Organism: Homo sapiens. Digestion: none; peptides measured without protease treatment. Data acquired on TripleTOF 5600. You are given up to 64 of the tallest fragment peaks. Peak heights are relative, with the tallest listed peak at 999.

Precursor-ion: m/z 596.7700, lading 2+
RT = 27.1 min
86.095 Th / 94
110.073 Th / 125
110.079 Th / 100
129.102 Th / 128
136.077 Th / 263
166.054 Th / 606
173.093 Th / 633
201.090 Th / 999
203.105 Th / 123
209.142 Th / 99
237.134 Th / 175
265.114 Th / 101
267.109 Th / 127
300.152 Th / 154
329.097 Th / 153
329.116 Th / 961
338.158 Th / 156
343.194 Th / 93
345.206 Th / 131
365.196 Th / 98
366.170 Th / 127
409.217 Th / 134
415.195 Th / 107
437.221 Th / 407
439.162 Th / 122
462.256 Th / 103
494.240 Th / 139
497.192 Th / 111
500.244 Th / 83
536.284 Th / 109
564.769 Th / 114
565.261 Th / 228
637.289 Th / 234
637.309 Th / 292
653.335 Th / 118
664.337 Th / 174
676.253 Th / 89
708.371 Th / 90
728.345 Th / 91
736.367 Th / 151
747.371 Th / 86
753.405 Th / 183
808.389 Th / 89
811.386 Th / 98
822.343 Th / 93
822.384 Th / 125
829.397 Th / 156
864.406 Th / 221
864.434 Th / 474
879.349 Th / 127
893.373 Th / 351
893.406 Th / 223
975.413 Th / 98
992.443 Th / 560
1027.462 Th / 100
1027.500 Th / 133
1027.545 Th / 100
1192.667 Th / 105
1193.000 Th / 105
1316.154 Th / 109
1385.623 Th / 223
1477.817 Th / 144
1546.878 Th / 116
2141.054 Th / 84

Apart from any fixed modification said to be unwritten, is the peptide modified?
Yes, it carries oxidation on M10.

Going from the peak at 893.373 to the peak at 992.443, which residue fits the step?
The gap comes to 99.070. The residue that fits is valine (V), residue mass 99.068.

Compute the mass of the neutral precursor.
A neutral mass of 1191.525 Da follows from (m/z − 1.00728) × 2.

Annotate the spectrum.
166.054 is y1, 329.116 is y2, 822.343 is y6, 893.373 is y7, 992.443 is y8, 201.090 is b2, 300.152 is b3, 500.244 is b5, 637.289 is b6, 736.367 is b7, 864.434 is b8, 1027.500 is b9, 439.162 is y3-H2O, 975.413 is y8-NH3, 173.093 is a2, 708.371 is a7, 564.769 is precursor-CH4SO²⁺, 209.142 is int. HV-CO, 237.134 is int. HV, 267.109 is int. EH, 365.196 is int. HVQ, 494.240 is int. EHVQ, 110.073 is H immonium, 136.077 is Y immonium

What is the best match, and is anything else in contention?
AEVAEHVQYM(ox)
Chance of being right: 99%

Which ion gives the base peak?
For m/z 201.090, the assignment is b2: the first 2 residues (AE), charge 1+.

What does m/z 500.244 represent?
The identity of the m/z 500.244 peak is b5: the first 5 residues (AEVAE), charge 1+.